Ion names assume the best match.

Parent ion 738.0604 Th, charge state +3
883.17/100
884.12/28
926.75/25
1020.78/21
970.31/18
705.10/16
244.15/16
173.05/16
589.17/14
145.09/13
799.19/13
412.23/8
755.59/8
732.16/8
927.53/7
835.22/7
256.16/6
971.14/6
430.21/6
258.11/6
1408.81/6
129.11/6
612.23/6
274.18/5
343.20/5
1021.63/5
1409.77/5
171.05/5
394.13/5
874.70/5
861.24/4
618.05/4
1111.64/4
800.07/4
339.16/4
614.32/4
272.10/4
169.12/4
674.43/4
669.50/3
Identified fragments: {"y2": 244.15, "y6": 614.32, "y10": 1111.64, "y13": 1408.81, "y13 2+": 705.10, "y14 2+": 755.59, "y15 2+": 799.19, "y17 2+": 883.17, "y17 3+": 589.17, "y18 2+": 926.75, "y18 3+": 618.05, "y19 2+": 970.31, "y20 2+": 1020.78, "b2": 173.05, "b3": 274.18, "y1-H2O": 129.11, "b3-H2O": 256.16, "b4-H2O": 343.20, "b5-H2O": 430.21, "a2": 145.09, "precursor-H2O 3+": 732.16, "y13 isotope": 1409.77}
Top hit: TATSSPASTPLSPMRLPATTPK
Confidence in the match: confident
Chemical formula: C95H162N26O32S | Calculated mass: 2211.1569 Da | Share of listed intensity explained: 74% | Backbone bonds with an ion: 10 of 21 | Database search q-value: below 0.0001 | From protein: Ribosomal RNA processing protein 1 homolog B (Rrp1b, Q91YK2) | Residues the ladder does not order: T1-A2, P6-A7, P10-S12, P13-L16, P17-T20, P21-K22

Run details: The sample derives from Mus musculus. Sample details: strain: TX1072 female embryonic stem cell line or derived clone; material: embryonic stem cell nuclear extract; extract: anti-FLAG immunoprecipitation, on-bead digest. The sample was digested using trypsin. Which instrument and fragmentation? Orbitrap Fusion and HCD. Fragment masses are of low resolution, good to about 0.5 m/z.